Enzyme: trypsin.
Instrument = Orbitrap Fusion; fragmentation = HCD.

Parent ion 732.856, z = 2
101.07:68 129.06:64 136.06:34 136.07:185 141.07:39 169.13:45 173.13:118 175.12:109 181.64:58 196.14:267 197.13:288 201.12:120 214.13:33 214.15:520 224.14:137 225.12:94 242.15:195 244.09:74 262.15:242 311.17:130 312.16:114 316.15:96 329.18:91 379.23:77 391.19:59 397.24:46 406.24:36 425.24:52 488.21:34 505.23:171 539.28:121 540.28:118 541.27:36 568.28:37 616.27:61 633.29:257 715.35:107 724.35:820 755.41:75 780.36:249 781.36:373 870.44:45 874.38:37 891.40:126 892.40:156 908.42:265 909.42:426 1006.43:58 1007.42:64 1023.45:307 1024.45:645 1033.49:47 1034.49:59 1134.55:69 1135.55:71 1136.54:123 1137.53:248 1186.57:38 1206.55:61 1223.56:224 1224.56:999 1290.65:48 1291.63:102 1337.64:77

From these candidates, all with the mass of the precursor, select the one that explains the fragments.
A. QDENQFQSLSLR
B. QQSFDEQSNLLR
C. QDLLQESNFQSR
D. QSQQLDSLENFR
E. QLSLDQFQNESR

Candidate E, QLSLDQFQNESR. Matched b and y ion counts: 2 for A, 1 for B, 3 for C, 1 for D and 12 for E.

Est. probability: 99%
Explained peaks: 101.07 is a1, 173.13 is int LS-CO, 175.12 is y1, 201.12 is int LS, 214.15 is a2, 224.14 is b2-H2O, 225.12 is b2-NH3, 242.15 is b2, 244.09 is int DQ, 262.15 is y2, 311.17 is b3-H2O, 312.16 is b3-NH3, 316.15 is int SLD, 329.18 is b3, 391.19 is y3, 425.24 is b4-NH3, 488.21 is y4-NH3, 505.23 is y4, 539.28 is b5-H2O, 616.27 is y5-NH3, 633.29 is y5, 780.36 is y6, 891.40 is y7-NH3, 908.42 is y7, 1023.45 is y8, 1136.54 is y9, 1223.56 is y10